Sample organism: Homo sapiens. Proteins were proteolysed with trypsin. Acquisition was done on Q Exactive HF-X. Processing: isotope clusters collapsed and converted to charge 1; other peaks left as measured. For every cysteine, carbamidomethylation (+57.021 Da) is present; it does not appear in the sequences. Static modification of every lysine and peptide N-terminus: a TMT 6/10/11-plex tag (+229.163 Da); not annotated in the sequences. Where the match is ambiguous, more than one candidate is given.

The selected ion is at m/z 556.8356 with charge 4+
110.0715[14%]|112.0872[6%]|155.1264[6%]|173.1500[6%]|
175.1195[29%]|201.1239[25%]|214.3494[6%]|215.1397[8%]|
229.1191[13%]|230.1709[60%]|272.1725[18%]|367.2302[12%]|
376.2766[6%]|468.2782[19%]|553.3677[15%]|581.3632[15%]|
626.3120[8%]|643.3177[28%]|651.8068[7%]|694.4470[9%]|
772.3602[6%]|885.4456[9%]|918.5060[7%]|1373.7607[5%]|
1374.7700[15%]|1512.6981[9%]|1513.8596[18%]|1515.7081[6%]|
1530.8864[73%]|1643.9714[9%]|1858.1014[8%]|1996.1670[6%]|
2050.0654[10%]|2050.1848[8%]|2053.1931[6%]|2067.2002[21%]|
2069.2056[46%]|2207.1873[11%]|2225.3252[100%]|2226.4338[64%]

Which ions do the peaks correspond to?
y1 (175.12); y5 (918.51); y9 (1530.89); y10 (1643.97); y12 (1858.10); b1 (367.23); b2 (468.28); b3 (581.36); b4 (694.45); y9-NH3 (1513.86); a3 (553.37); imm H (110.07); imm R-NH3 (112.09); tag ion (230.17)

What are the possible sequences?
HTIIPAKSPEKCR - very strong

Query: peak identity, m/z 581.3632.
m/z 581.3632 = b3; the first 3 residues (HTI), charge 1+.